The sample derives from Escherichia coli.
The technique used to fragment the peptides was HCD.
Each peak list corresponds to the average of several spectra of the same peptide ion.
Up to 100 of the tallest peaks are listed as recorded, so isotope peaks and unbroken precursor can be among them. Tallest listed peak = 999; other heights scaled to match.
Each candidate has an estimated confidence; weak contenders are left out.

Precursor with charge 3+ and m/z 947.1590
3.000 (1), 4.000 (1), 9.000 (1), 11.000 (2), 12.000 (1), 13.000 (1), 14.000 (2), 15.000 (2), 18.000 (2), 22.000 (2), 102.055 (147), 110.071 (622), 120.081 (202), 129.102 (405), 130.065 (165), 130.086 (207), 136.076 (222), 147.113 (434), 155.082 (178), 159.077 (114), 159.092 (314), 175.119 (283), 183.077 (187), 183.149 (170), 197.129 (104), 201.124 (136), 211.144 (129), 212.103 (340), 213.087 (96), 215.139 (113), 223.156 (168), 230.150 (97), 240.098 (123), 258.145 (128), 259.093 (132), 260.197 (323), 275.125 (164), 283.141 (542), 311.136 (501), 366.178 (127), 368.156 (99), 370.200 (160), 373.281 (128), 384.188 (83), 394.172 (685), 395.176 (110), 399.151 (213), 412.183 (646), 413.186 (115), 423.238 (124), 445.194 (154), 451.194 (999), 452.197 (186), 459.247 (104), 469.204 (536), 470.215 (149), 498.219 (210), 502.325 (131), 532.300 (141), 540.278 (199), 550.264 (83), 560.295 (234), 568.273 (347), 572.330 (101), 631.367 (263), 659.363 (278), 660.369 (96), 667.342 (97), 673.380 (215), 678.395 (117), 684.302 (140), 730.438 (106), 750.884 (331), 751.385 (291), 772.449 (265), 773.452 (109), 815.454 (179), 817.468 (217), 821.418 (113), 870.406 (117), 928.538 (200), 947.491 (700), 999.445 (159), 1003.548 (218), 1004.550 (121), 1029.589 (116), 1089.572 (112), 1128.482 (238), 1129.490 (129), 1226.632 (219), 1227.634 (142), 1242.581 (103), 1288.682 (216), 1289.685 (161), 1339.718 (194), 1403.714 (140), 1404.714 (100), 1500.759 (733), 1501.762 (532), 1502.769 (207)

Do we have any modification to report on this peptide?
Yes, this peptide has cyclisation to pyroglutamate on Q1 and deamidation on N16.

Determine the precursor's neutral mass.
The value is 2838.455 Da, the product of (m/z − 1.00728) and 3.

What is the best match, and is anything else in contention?
Q[-17.0265]AGATGVVTALHHIPN[+0.9840]GEVWSVEEILK (confidence 99%)

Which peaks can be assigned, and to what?
147.113 [y1]; 260.197 [y2]; 373.281 [y3]; 502.325 [y4]; 631.367 [y5]; 730.438 [y6]; 817.468 [y7]; 1003.548 [y8]; 1288.682 [y11]; 1403.714 [y12]; 1500.759 [y13]; 750.884 [y13^2+]; 183.077 [b2]; 240.098 [b3]; 311.136 [b4]; 412.183 [b5]; 469.204 [b6]; 568.273 [b7]; 667.342 [b8]; 1089.572 [b12]; 1226.632 [b13]; 1339.718 [b14]; 129.102 [y1-18]; 130.086 [y1-17]; 394.172 [b5-18]; 451.194 [b6-18]; 550.264 [b7-18]; 821.418 [b10-18]; 155.082 [a2]; 212.103 [a3]; 283.141 [a4]; 384.188 [a5]; 540.278 [a7]; 159.077 [internal TG]; 183.149 [internal IP-28]; 201.124 [internal VT]; 211.144 [internal IP]; 213.087 [internal PN[+0.9840]]; 258.145 [internal TGV]; 259.093 [internal EE]; 275.125 [internal HH]; 399.151 [internal PN[+0.9840]GE]; 423.238 [internal TALH]; 445.194 [internal SVEE]; 459.247 [internal ALHH]; 498.219 [internal PN[+0.9840]GEV]; 684.302 [internal PN[+0.9840]GEVW]; 102.055 [immonium E]; 110.071 [immonium H]; 159.092 [immonium W]; 395.176 [b5-18 isotope]; 413.186 [b5 isotope]; 452.197 [b6-18 isotope]; 470.215 [b6 isotope]; 751.385 [y13^2+ isotope]; 1004.550 [y8 isotope]; 1227.634 [b13 isotope]; 1289.685 [y11 isotope]; 1404.714 [y12 isotope]; 1501.762 [y13 isotope]; 1502.769 [y13 2nd isotope]

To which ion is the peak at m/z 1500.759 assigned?
m/z 1500.759: y13, the last 13 residues (PNGEVWSVEEILK), charge 1+.

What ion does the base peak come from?
The m/z 451.194 peak is b6-18, meaning the first 6 residues (QAGATG), charge 1+ after loss of water.

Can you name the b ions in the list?
b2, b3, b4, b5, b6, b7, b8, b12, b13 and b14.

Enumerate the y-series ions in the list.
y1, y2, y3, y4, y5, y6, y7, y8, y11, y12 and y13.